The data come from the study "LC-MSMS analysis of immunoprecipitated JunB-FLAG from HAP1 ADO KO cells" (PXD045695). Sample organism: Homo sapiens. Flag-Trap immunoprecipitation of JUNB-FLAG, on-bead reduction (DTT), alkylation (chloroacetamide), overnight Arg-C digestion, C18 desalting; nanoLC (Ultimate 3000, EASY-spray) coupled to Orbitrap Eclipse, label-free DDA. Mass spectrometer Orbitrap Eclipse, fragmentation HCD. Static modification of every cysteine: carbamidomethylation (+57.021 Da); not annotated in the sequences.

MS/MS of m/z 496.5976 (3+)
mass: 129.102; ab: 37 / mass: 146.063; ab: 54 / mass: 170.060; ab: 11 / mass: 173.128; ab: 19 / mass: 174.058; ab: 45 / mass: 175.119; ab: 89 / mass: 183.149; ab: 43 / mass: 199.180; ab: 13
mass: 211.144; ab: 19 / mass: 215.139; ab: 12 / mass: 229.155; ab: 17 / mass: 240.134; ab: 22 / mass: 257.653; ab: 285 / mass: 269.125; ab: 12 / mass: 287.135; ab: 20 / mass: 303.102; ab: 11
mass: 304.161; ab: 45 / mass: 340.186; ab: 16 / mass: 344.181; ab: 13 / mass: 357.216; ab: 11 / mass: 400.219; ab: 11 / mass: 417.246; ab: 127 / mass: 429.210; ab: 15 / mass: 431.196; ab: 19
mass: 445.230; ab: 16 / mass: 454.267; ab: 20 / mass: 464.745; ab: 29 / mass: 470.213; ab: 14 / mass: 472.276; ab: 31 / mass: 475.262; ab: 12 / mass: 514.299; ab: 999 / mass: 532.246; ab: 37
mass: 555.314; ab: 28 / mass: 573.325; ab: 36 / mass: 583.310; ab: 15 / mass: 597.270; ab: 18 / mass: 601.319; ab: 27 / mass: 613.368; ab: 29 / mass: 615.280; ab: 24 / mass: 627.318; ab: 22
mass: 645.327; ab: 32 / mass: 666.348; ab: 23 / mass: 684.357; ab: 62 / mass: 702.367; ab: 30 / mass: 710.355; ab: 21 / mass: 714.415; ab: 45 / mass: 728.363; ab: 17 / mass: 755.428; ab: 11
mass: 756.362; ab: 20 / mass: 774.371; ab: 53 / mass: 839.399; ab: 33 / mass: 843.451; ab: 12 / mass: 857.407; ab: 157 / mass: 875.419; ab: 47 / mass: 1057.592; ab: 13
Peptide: [+42.0106]-MEKTLETVPLER
Posterior probability: 0.99
Close rivals: -
Modified residues: acetylation on the N-terminus
Formula: C64H110N16O22S
Calculated monoisotopic mass: 1486.7701 Da
Bond coverage: 11 of 11
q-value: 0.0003
Neutral mass: 1486.771 Da
Order taken from the database: none
Fragment assignments:
mass: 129.102; ab: 37; annotation: ? / mass: 146.063; ab: 54; annotation: a1 / mass: 170.060; ab: 11; annotation: ? / mass: 173.128; ab: 19; annotation: ? / mass: 174.058; ab: 45; annotation: b1 / mass: 175.119; ab: 89; annotation: y1 / mass: 183.149; ab: 43; annotation: int PL-CO / mass: 199.180; ab: 13; annotation: ?
mass: 211.144; ab: 19; annotation: int PL / mass: 215.139; ab: 12; annotation: int TL / mass: 229.155; ab: 17; annotation: ? / mass: 240.134; ab: 22; annotation: ? / mass: 257.653; ab: 285; annotation: y4++ / mass: 269.125; ab: 12; annotation: ? / mass: 287.135; ab: 20; annotation: y2-NH3 / mass: 303.102; ab: 11; annotation: b2
mass: 304.161; ab: 45; annotation: y2 / mass: 340.186; ab: 16; annotation: int PLE / mass: 344.181; ab: 13; annotation: int TLE / mass: 357.216; ab: 11; annotation: ? / mass: 400.219; ab: 11; annotation: y3-NH3 / mass: 417.246; ab: 127; annotation: y3 / mass: 429.210; ab: 15; annotation: b7-H2O++ / mass: 431.196; ab: 19; annotation: b3
mass: 445.230; ab: 16; annotation: int TLET / mass: 454.267; ab: 20; annotation: ? / mass: 464.745; ab: 29; annotation: ? / mass: 470.213; ab: 14; annotation: ? / mass: 472.276; ab: 31; annotation: int EKTL / mass: 475.262; ab: 12; annotation: ? / mass: 514.299; ab: 999; annotation: y4 / mass: 532.246; ab: 37; annotation: b4
mass: 555.314; ab: 28; annotation: ? / mass: 573.325; ab: 36; annotation: ? / mass: 583.310; ab: 15; annotation: ? / mass: 597.270; ab: 18; annotation: ? / mass: 601.319; ab: 27; annotation: ? / mass: 613.368; ab: 29; annotation: y5 / mass: 615.280; ab: 24; annotation: ? / mass: 627.318; ab: 22; annotation: b5-H2O
mass: 645.327; ab: 32; annotation: b5 / mass: 666.348; ab: 23; annotation: ? / mass: 684.357; ab: 62; annotation: ? / mass: 702.367; ab: 30; annotation: ? / mass: 710.355; ab: 21; annotation: ? / mass: 714.415; ab: 45; annotation: y6 / mass: 728.363; ab: 17; annotation: ? / mass: 755.428; ab: 11; annotation: ?
mass: 756.362; ab: 20; annotation: b6-H2O / mass: 774.371; ab: 53; annotation: b6 / mass: 839.399; ab: 33; annotation: ? / mass: 843.451; ab: 12; annotation: y7 / mass: 857.407; ab: 157; annotation: b7-H2O / mass: 875.419; ab: 47; annotation: b7 / mass: 1057.592; ab: 13; annotation: y9